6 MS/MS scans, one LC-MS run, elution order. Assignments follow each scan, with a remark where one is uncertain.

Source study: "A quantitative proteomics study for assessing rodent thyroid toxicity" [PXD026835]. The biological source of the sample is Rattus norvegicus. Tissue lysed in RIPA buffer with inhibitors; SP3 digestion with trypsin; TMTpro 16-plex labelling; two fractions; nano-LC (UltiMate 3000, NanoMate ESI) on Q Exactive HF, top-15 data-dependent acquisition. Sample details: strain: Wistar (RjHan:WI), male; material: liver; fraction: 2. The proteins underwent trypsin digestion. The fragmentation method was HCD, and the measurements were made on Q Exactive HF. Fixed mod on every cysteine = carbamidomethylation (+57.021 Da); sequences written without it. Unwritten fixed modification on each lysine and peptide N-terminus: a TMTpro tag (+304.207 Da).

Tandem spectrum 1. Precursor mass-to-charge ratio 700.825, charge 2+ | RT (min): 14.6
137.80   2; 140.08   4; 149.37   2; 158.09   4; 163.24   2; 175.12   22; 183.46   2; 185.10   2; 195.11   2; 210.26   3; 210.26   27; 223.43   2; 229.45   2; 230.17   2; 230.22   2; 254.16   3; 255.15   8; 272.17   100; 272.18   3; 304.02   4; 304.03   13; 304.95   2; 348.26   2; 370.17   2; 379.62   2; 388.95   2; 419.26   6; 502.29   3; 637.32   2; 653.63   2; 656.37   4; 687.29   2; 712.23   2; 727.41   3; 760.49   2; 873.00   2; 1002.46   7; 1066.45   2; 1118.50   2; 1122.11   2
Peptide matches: no peptide assigned
Observed mass: 1399.635 Da

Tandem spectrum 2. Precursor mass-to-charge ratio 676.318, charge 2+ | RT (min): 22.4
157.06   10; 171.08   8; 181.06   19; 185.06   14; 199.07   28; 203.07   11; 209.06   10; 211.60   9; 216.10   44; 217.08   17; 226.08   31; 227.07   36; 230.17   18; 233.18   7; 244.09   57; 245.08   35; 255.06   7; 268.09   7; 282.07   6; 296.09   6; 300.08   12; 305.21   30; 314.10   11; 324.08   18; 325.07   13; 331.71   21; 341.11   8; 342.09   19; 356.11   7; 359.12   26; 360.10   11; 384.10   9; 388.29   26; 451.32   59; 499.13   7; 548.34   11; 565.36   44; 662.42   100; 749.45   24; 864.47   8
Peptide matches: unknown
Observed mass: 1350.621 Da

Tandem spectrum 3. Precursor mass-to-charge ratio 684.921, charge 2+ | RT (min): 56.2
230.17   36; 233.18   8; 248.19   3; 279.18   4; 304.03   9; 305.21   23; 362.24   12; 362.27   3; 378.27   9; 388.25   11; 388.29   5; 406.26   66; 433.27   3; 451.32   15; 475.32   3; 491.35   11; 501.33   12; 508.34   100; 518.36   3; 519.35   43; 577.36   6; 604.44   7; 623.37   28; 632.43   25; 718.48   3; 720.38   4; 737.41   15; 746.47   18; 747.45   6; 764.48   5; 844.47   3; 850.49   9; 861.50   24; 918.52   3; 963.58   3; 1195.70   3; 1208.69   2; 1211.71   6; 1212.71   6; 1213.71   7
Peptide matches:
#1 TQVIDGK [30%]
#2 another sequence or form [70%]
Observed mass: 1367.827 Da
Annotation: 508.34: y2, 406.26: b1, 623.37: y3, 861.50: b5, 305.21: tag ion, 746.47: b4, 451.32: y1, 378.27: a1, 963.58: y6, 844.47: b5-NH3, 718.48: a4, 918.52: b6

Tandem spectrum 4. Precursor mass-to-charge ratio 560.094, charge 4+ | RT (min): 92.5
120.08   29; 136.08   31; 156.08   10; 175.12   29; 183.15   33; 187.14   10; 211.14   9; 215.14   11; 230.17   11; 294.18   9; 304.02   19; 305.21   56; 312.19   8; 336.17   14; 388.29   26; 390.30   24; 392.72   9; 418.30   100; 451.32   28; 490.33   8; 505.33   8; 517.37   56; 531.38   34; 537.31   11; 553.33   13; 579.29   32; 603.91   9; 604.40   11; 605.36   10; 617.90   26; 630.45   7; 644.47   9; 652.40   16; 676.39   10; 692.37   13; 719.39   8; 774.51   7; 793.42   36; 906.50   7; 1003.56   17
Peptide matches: no reliable match
Observed mass: 2236.347 Da

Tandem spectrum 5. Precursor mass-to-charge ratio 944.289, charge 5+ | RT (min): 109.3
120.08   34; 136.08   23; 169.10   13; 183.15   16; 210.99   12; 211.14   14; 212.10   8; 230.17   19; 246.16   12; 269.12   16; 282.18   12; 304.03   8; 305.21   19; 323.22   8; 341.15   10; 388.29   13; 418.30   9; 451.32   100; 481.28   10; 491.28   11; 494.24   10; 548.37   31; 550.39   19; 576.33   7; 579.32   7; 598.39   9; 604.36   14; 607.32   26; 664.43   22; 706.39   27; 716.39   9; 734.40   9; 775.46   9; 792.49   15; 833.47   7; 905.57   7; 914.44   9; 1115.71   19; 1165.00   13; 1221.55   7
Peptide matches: not identified
Observed mass: 4716.409 Da

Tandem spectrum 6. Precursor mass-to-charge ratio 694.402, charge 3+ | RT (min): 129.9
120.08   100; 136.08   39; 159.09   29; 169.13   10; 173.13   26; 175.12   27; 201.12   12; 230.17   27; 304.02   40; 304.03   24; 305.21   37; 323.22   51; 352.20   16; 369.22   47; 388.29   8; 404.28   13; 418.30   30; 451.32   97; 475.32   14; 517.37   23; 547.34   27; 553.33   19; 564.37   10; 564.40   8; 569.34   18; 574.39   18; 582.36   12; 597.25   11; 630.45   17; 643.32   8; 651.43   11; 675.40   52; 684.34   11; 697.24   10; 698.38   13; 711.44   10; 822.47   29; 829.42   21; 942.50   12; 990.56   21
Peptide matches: no reliable match
Observed mass: 2080.184 Da